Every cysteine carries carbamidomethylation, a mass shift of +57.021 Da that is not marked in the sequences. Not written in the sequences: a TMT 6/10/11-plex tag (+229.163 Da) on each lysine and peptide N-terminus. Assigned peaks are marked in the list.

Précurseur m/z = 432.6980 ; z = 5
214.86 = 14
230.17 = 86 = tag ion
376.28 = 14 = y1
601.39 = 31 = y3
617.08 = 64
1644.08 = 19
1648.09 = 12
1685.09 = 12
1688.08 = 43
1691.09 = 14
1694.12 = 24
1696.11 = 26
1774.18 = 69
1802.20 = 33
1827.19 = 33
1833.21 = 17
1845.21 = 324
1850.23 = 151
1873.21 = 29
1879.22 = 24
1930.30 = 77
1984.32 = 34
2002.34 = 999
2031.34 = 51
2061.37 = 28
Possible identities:
1. SAVKKKPQK (prob. 0.90)
Chemical formula: C85[13C]20H184N19[15N]5O22
Theoretical neutral mass: 2158.4540 Da
Intensity explained: 6%
Backbone bonds with an ion: 2 of 8
Protein match: Nucleolar and coiled-body phosphoprotein 1 (NOLC1, Q14978)
Species: Homo sapiens
Order not shown by the fragments: S1-K6, P7-Q8

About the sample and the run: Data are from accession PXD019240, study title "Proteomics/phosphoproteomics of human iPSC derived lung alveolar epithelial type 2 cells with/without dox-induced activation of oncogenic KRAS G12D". The analysed material came from Homo sapiens. Enzymatic digestion was performed using trypsin. Analysis was carried out on Q Exactive HF-X. The software merged each recognised isotope cluster into one peak at charge 1.